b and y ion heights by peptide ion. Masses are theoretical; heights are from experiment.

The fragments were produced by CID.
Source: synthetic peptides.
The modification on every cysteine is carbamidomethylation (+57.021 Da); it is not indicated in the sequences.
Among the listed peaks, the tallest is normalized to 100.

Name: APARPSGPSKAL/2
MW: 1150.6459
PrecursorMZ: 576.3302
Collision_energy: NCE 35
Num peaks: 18
203.139 2 y2
331.234 4 y3
367.701 3 b8 2+
396.235 8 b4
411.217 2 b9 2+
456.767 1 y9 2+
475.264 40 b10 2+
492.285 3 y10 2+
493.288 2 b5
510.783 100 b11 2+
515.319 1 y5
540.812 7 y11 2+
637.342 7 b7
734.394 1 b8
756.425 4 y8
821.426 19 b9
949.521 5 b10
983.563 2 y10

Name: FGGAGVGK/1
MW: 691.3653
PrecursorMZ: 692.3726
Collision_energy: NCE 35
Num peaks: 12
204.134 9 y2
205.097 2 b2
262.119 7 b3
303.203 25 y3
333.156 10 b4
360.224 52 y4
390.177 40 b5
431.261 22 y5
488.283 61 y6
489.246 100 b6
545.304 23 y7
546.267 15 b7

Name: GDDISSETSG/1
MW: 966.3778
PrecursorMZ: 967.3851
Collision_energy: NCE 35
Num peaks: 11
393.162 2 y4
401.167 2 b4
480.194 5 y5
488.199 6 b5
567.226 17 y6
575.231 7 b6
680.310 5 y7
704.273 55 b7
795.337 3 y8
805.321 84 b8
892.353 100 b9

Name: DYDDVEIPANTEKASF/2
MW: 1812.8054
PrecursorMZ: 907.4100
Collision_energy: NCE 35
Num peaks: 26
394.124 2 b3
452.250 2 y4
509.151 3 b4
581.293 2 y5
608.220 7 b5
682.341 3 y6
737.262 18 b6
768.365 9 y14 2+
781.354 8 b14 2+
796.384 4 y7
824.870 18 b15 2+
849.896 5 y15 2+
850.346 59 b7
867.421 2 y8
947.399 6 b8
964.473 100 y9
1018.436 2 b9
1077.557 12 y10
1132.479 2 b10
1206.600 11 y11
1233.527 1 b11
1305.668 2 y12
1362.570 2 b12
1420.695 1 y13
1490.665 2 b13
1561.702 4 b14

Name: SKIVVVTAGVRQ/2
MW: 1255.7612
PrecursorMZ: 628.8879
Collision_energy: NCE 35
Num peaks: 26
216.134 20 b2
303.178 15 y2
313.715 2 b6 2+
329.218 23 b3
364.239 2 b7 2+
365.714 2 y7 2+
402.246 16 y3
415.248 2 y8 2+
428.287 41 b4
459.267 63 y4
464.782 3 y9 2+
477.803 2 b10 2+
521.324 2 y10 2+
527.355 53 b5
530.305 44 y5
555.853 71 b11 2+
585.372 7 y11 2+
727.471 25 b7
730.421 100 y7
798.508 44 b8
829.489 88 y8
855.530 12 b9
928.557 94 y9
954.598 17 b10
1041.641 61 y10
1110.699 13 b11

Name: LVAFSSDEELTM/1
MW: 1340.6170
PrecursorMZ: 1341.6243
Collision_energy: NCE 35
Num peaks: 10
605.329 3 b6
720.356 10 b7
824.334 2 y7
849.399 15 b8
911.366 6 y8
978.441 58 b9
1058.435 12 y9
1091.526 100 b10
1129.472 13 y10
1192.573 80 b11

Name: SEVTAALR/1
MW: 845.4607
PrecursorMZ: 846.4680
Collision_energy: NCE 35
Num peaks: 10
288.203 2 y2
316.150 5 b3
359.240 2 y3
417.198 3 b4
430.277 7 y4
488.235 3 b5
531.325 7 y5
559.272 8 b6
630.393 100 y6
672.356 4 b7